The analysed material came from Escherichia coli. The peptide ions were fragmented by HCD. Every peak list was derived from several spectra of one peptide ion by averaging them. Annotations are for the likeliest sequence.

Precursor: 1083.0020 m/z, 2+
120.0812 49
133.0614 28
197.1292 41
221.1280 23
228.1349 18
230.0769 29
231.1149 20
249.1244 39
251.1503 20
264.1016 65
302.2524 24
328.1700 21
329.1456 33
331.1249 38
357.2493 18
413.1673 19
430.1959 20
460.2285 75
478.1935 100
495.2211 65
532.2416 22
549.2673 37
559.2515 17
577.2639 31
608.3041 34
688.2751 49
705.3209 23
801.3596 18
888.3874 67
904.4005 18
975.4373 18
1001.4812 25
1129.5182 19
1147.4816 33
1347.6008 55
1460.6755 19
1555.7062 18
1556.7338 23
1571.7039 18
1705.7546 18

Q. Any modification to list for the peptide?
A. No reportable modification.

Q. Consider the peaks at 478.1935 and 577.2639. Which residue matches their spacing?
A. A gap of 99.0704 fits valine (V), residue mass 99.0684.

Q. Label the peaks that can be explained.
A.
| m/z | ion |
|---|---|
| 133.06 | y1 +N |
| 264.10 | y2 +M |
| 460.23 | y4 +PV |
| 904.40 | y8 |
| 975.44 | y9 +A |
| 1147.48 | y11 +GD |
| 1347.60 | y13 +SI |
| 1460.68 | y14 +I |
| 249.12 | b2 +FT |
| 478.19 | b4 +ND |
| 577.26 | b5 +V |
| 705.32 | b6 +Q |
| 1571.70 | y15-17 |
| 231.11 | b2-18 |
| 559.25 | b5-18 |
| 1001.48 | b9-17 |
| 221.13 | a2 |
| 549.27 | a5 |
| 197.13 | internal PV |
| 228.13 | internal VQ |
| 230.08 | internal ND |
| 328.17 | internal PVM |
| 329.15 | internal NDV |
| 331.12 | internal TND |
| 430.20 | internal TNDV |
| 120.08 | Imm-F |

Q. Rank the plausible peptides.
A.
1. FTNDVQISIGDAHSGYPVMN - 99%

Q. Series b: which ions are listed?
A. b2, b4, b5 and b6.